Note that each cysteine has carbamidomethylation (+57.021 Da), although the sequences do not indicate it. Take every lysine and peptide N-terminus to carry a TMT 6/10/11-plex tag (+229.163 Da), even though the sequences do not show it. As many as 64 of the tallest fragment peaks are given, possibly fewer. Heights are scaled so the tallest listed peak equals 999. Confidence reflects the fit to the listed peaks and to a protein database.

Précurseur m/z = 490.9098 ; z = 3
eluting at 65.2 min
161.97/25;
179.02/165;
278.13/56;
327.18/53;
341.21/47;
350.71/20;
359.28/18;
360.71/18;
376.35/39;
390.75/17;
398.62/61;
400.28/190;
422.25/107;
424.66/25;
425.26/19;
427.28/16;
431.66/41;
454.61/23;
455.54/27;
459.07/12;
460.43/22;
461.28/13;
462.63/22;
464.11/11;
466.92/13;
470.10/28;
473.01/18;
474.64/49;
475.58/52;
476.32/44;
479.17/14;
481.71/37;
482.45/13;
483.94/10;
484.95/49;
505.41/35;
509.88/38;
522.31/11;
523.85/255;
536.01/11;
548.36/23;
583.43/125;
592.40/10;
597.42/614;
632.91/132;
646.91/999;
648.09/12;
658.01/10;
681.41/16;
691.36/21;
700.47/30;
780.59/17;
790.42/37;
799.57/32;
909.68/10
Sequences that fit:
#1 QWHVEHFVC: 0.99
Monoisotopic mass: 1469.7077 Da | Mass error: -0.1 ppm | Matched intensity: 58% | Cleavages seen: 5 of 8 | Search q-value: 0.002 | Precursor neutral mass: 1469.708 Da | Residues the ladder does not order: Q1-H3, E5-H6
Ion assignments: b8++ (646.91), b7++ (597.42), b6++ (523.85), y1 (179.02), y2 (278.13), b3++ (341.21), y6 (790.42), y8-H2O++ (548.36), y5 (691.36)

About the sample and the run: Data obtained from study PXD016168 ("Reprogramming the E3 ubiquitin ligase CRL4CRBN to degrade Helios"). The sample originates from Homo sapiens. The sample: run type: fraction series; strain: Jurkat; material: cells; health: T-cell acute lymphoblastic leukemia cell line; time: 4 hours; tmt channels: vehicle (DMSO) x3, ALV1 1 µM, ALV2 1 µM; fraction: 12. enzyme=trypsin. Setup: Orbitrap Fusion Lumos, CID. Fragment m/z values are accurate only to about 0.5.